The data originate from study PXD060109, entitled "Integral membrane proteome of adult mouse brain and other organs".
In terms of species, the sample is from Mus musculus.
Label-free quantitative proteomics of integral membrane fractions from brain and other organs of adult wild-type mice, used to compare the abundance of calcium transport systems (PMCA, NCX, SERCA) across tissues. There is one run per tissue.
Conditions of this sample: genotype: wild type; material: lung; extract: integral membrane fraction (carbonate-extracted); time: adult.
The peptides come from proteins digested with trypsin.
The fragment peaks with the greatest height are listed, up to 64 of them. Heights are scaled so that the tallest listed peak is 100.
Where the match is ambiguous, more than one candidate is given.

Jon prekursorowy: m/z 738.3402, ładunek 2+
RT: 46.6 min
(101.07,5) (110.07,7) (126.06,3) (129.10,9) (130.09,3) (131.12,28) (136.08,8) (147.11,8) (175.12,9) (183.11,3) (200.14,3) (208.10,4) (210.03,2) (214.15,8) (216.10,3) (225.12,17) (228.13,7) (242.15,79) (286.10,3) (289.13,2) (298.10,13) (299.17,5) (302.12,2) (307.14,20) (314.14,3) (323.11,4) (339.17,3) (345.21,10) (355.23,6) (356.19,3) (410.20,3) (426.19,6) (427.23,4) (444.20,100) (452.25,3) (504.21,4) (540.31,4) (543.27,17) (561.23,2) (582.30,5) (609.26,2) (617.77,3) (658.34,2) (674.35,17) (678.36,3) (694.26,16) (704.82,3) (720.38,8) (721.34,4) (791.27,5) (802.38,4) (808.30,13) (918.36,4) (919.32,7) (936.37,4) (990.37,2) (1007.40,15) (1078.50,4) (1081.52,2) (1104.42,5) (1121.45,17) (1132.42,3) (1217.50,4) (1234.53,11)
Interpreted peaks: {"y(1)": 147.11, "y(2)": 307.14, "y(3)": 444.20, "y(4)": 543.27, "y(5)": 694.26, "y(6)": 808.30, "y(7)": 936.37, "y(8)": 1007.40, "y(8)++": 504.21, "y(9)": 1121.45, "y(9)++": 561.23, "y(10)": 1234.53, "y(10)++": 617.77, "b(2)": 242.15, "b(3)": 355.23, "b(5)": 540.31, "y(1)-H2O": 129.10, "y(1)-NH3": 130.09, "y(2)-H2O": 289.13, "y(3)-H2O": 426.19, "y(6)-NH3": 791.27, "y(8)-NH3": 990.37, "y(9)-NH3": 1104.42, "y(10)-NH3": 1217.50, "y(10)-NH3++": 609.26, "b(2)-NH3": 225.12, "b(4)-NH3": 452.25, "a(2)": 214.15, "internal-IN-CO": 200.14, "internal-IN": 228.13, "internal-HC[Carbamidomethyl]": 298.10, "internal-INA": 299.17, "internal-NAQ": 314.14, "internal-QIN": 356.19, "internal-QINA": 427.23, "immonium Q": 101.07, "immonium H": 110.07}
Shortlist:
* LQINAQNC[Trioxidation]VHC[Carbamidomethyl]K (90%)
Elemental formula: C58H98N20O21S2; Monoisotopic mass: 1474.6657 Da; Explained intensity: 74%; Source protein: Electron transfer flavoprotein-ubiquinone oxidoreductase, mitochondrial (Etfdh, Q921G7); Measured neutral mass: 1474.666 Da; Residues whose order the peaks leave open: L1-Q2